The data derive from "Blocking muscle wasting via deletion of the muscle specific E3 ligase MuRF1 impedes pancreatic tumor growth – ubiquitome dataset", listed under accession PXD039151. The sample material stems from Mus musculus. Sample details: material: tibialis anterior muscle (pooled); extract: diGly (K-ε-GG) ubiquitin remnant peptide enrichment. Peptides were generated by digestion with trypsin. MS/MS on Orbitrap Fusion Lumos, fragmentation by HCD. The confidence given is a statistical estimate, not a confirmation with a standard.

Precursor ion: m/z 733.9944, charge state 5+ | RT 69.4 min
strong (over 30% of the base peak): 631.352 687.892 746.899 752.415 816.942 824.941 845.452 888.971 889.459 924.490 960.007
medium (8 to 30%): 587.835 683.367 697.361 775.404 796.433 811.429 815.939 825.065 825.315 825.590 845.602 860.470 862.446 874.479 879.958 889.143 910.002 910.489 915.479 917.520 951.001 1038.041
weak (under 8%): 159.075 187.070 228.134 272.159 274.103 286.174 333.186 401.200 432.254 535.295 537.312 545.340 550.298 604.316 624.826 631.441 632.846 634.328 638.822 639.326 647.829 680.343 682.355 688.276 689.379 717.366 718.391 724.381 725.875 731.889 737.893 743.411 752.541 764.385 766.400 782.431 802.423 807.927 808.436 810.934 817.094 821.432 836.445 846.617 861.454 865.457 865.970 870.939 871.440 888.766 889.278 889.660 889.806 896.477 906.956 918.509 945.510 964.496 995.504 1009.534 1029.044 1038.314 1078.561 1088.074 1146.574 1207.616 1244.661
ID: SALEAAHKGWGVSVVVGVAASGEEISTRPFQLVTGR (almost certain)
Modifications: none; Monoisotopic mass: 3664.9325 Da; Precursor error: +0.8 ppm; Backbone bonds with an ion: 26 of 35; Source protein: Alcohol dehydrogenase class-3 (Adh5, P28474); Protein positions: 277-312; Measured neutral mass: 3664.936 Da; Residues whose order the peaks leave open: S1-A2, A5-H7, W10-V12, P29-Q31, T34-R36
Interpreted peaks: 333.186 y3 | 432.254 y4 | 545.340 y5 | 917.520 y8 | 537.312 y9^2+ | 587.835 y10^2+ | 631.352 y11^2+ | 687.892 y12^2+ | 752.415 y13^2+ | 816.942 y14^2+ | 845.452 y15^2+ | 888.971 y16^2+ | 924.490 y17^2+ | 960.007 y18^2+ | 1009.534 y19^2+ | 1038.041 y20^2+ | 159.075 b2 | 272.159 b3 | 401.200 b4 | 680.343 b7 | 808.436 b8 | 865.457 b9 | 1207.616 b12 | 604.316 b12^2+ | 647.829 b13^2+ | 697.361 b14^2+ | 746.899 b15^2+ | 796.433 b16^2+ | 824.941 b17^2+ | 550.298 b17^3+ | 874.479 b18^2+ | 910.002 b19^2+ | 945.510 b20^2+ | 1146.574 b24^2+ | 802.423 b25^3+ | 1244.661 y11-NH3 | 743.411 y13-H2O^2+ | 807.927 y14-H2O^2+ | 836.445 y15-H2O^2+ | 879.958 y16-H2O^2+ | 915.479 y17-H2O^2+ | 951.001 y18-H2O^2+ | 1029.044 y20-H2O^2+ | 1078.561 y21-H2O^2+ | 638.822 b13-H2O^2+ | 639.326 b13-NH3^2+ | 737.893 b15-H2O^2+ | 815.939 b17-H2O^2+ | 865.970 b18-NH3^2+ | 187.070 internal GE | 228.134 internal GVA | 274.103 internal SGE | 286.174 internal VSV